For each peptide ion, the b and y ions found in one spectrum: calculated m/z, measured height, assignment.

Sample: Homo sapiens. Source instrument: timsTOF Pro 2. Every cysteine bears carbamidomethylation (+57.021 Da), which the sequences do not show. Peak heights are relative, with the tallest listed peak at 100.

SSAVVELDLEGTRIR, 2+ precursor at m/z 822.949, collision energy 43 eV
345.177 78 b4+
602.373 32 y5+
686.372 51 b7+
844.500 62 y7+
1201.595 100 b12+
1300.722 87 y11+

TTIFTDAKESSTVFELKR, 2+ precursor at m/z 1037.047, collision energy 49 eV
692.409 16 y5+
750.367 44 b7+
979.557 100 y8+
1007.504 40 b9+
1066.589 34 y9+
1195.632 28 y10+
1394.764 20 y12+
1528.753 7 b14+

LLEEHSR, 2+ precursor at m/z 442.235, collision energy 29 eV
262.151 25 y2+
356.218 33 b3+
399.210 43 y3+
528.253 44 y4+
657.295 100 y5+
770.379 46 y6+

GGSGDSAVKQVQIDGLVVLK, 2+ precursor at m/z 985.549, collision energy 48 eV
359.265 100 y3+
532.200 60 b7+
631.268 54 b8+
984.609 95 y9+
1339.831 55 y12+

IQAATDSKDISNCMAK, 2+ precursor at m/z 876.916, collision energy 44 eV
623.264 100 y5+
710.296 57 y6+
815.426 66 b8+
823.380 73 y7+
938.407 98 y8+
1043.537 16 b10+
1066.502 71 y9+
1153.534 80 y10+
1244.612 22 b12+
1369.609 57 y12+
1404.642 85 b13+
1511.683 38 y14+

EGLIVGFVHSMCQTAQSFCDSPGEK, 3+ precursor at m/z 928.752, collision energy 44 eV
512.308 100 b5+
632.289 13 y6+
792.319 98 y7+
939.388 70 y8+
1154.478 70 y10+
1186.509 93 y21++
1326.563 58 y12+
1630.772 57 b15+

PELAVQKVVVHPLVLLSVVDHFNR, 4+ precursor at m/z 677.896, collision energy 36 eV
487.246 28 y8++
510.292 63 b5+
573.289 38 y4+
649.864 48 y11++
787.385 100 y6+
886.453 61 y7+

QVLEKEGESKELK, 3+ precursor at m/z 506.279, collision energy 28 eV
260.197 66 y2+
302.687 45 y5++
341.218 55 b3+
395.719 50 y7++
460.240 52 y8++
470.261 26 b4+
517.334 38 y4+
524.288 55 y9++
588.809 100 y10++
604.366 29 y5+
645.351 53 y11++
685.862 68 b12++
694.885 49 y12++
727.398 30 b6+
733.409 38 y6+
784.420 39 b7+
790.430 92 y7+
913.463 24 b8+
919.473 27 y8+
1000.495 6 b9+
1047.568 29 y9+

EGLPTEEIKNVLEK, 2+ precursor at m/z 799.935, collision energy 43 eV
276.155 78 y2+
300.155 26 b3+
389.239 45 y3+
602.351 39 y5+
627.298 45 b6+
730.446 63 y6+
756.341 56 b7+
843.530 100 y7+
869.425 26 b8+
972.572 39 y8+
1101.615 60 y9+
1111.563 36 b10+
1202.663 67 y10+
1210.631 59 b11+
1299.715 46 y11+
1323.715 61 b12+

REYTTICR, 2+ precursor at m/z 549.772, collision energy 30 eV
449.214 86 b3+
549.281 77 y4+
550.262 86 b4+
650.329 56 y5+
764.394 63 b6+
813.392 100 y6+
924.424 38 b7+
942.435 82 y7+

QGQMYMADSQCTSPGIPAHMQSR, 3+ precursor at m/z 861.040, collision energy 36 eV
314.146 60 b3+
329.658 7 y5++
390.210 49 y3+
413.703 74 y7++
445.186 44 b4+
498.756 64 y9++
521.250 69 y4+
547.282 72 y10++
590.798 52 y11++
608.250 62 b5+
641.322 85 y12++
658.309 41 y5+
721.337 87 y13++
810.327 55 b7+
826.399 42 y7+
828.883 59 y15++
886.396 79 y16++
921.915 63 y17++
987.435 41 y18++
996.504 30 y9+
1068.967 97 y19++
1093.557 69 y10+
1096.455 60 b20++
1134.487 45 y20++
1140.445 21 b10+
1180.589 49 y11+
1198.516 100 y21++
1227.027 70 y22++
1401.523 37 b12+

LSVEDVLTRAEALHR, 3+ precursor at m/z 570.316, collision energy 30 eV
496.299 36 y4+
507.285 20 b9++
533.809 29 y9++
544.261 23 b5+
583.344 22 y10++
625.342 44 y5+
640.857 31 y11++
696.379 4 y6+
705.378 69 y12++
754.913 86 y13++
756.414 39 b7+
798.429 100 y14++
1013.563 24 b9+

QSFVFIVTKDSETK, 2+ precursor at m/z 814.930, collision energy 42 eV
363.166 72 b3+
377.203 38 y3+
462.235 40 b4+
464.235 52 y4+
579.262 36 y5+
609.303 45 b5+
707.357 42 y6+
722.387 35 b6+
808.405 53 y7+
821.456 18 b7+
907.473 100 y8+
1020.557 20 y9+
1165.625 28 b10+
1167.626 74 y10+
1252.657 32 b11+
1266.694 55 y11+
1381.700 32 b12+
1413.762 43 y12+

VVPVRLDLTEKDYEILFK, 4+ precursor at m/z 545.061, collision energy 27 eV
294.181 38 y2+
520.349 40 y4+
592.814 58 y9++
699.879 100 y11++
829.443 88 b14++
927.482 57 y7+